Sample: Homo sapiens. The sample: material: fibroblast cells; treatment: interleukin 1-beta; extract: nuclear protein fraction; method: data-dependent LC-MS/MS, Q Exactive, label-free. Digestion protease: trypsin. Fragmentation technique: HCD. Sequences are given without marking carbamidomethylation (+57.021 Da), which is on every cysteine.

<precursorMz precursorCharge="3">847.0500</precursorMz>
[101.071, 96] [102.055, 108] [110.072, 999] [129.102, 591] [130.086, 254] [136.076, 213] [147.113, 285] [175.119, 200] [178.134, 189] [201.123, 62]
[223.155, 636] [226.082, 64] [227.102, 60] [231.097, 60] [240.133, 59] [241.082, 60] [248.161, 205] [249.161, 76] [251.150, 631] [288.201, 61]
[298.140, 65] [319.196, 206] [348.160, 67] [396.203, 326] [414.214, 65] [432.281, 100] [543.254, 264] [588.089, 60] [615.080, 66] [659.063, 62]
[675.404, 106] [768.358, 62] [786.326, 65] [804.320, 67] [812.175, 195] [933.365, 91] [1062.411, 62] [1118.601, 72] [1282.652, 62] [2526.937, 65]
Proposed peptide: HLYECTEEENDNSLEKDIATK as its M+1 isotope, good, 90%
Molecular formula: C105H164N28O43S
Intensity explained: 78%
Bonds covered: 12 of 20
Species: Homo sapiens
Measured neutral mass: 2538.128 Da (M+1 peak)
What each peak is:
immonium E: 102.06
immonium H: 110.07
y(1)-H2O: 129.10
y(1)-NH3: 130.09
immonium Y: 136.08
y(1): 147.11
internal-SL: 201.12
a(2): 223.16
internal-TE: 231.10
y(2): 248.16
b(2): 251.15
y(3): 319.20
b(3)-H2O: 396.20
b(3): 414.21
y(4): 432.28
b(4): 543.25
y(6): 675.40
b(6)-H2O: 786.33
b(6): 804.32
b(7): 933.37
b(8): 1062.41
y(10): 1118.60